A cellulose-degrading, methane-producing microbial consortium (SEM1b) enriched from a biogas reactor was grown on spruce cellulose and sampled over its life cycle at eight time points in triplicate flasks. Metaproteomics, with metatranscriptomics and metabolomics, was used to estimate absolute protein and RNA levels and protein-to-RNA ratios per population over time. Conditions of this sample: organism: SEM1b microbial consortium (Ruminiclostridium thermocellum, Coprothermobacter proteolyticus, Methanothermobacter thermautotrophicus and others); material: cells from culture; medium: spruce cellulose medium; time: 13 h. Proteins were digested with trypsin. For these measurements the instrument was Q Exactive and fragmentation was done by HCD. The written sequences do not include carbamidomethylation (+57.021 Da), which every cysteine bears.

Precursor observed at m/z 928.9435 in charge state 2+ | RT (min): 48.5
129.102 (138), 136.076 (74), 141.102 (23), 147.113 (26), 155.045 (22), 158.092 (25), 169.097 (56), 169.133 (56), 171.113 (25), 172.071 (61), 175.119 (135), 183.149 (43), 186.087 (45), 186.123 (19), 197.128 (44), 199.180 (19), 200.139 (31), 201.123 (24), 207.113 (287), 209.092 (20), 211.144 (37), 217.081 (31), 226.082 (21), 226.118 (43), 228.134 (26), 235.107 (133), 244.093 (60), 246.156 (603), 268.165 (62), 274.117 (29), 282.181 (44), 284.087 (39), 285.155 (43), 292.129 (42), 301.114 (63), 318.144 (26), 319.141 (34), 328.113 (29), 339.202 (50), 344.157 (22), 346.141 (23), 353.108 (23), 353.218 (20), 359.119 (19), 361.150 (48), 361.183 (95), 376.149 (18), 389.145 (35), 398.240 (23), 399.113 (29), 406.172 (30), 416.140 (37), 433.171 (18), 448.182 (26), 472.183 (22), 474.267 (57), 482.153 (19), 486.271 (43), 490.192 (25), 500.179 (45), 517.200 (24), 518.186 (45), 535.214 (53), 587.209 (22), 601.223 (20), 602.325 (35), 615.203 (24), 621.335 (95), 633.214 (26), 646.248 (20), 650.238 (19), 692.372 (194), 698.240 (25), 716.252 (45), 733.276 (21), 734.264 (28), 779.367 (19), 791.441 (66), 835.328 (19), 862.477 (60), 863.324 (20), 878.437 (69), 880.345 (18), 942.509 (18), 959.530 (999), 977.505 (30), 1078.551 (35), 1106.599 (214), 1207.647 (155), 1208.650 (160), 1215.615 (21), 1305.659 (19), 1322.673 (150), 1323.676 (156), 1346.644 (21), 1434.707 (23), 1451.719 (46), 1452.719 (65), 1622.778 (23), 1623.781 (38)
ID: SFGNEDTFPAVAFIDAR (prob. 0.99)
Calculated mass: 1855.8741 Da
Explained intensity: 75%
Bond coverage: 15 of 16
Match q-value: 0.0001
Protein match: Iron-containing alcohol dehydrogenase (Cthe_2579, A3DIK0)
Species: Acetivibrio thermocellus
Precursor neutral mass: 1855.872 Da
Residues the ladder does not order: S1-F2
Peak assignments: internal-PA-CO = 141.102, y1-NH3 = 158.092, internal-PA = 169.097, internal-AV = 171.113, internal-GN = 172.071, y1 = 175.119, a2 = 207.113, internal-DT = 217.081, internal-NE-H2O = 226.082, b2 = 235.107, internal-NE = 244.093, y2 = 246.156, internal-PAV = 268.165, b3-H2O = 274.117, b3 = 292.129, internal-GNE = 301.114, internal-FGN = 319.141, internal-PAVA = 339.202, y3-NH3 = 344.157, internal-NED = 359.119, y3 = 361.183, b4-NH3 = 389.145, b4 = 406.172, internal-GNED = 416.140, internal-FGNE = 448.182, y4 = 474.267, internal-PAVAF = 486.271, b5-H2O = 517.200, b5-NH3 = 518.186, b5 = 535.214, y5 = 621.335, b6-NH3 = 633.214, b6 = 650.238, y6 = 692.372, b7-H2O = 733.276, b7-NH3 = 734.264, y7 = 791.441, y8 = 862.477, b8-H2O = 880.345, y9-NH3 = 942.509, y9 = 959.530, y10 = 1106.599, y11 = 1207.647, y11 13C = 1208.650, y12 = 1322.673, y12 13C = 1323.676, y13 = 1451.719, y13 13C = 1452.719, y15 = 1622.778, y15 13C = 1623.781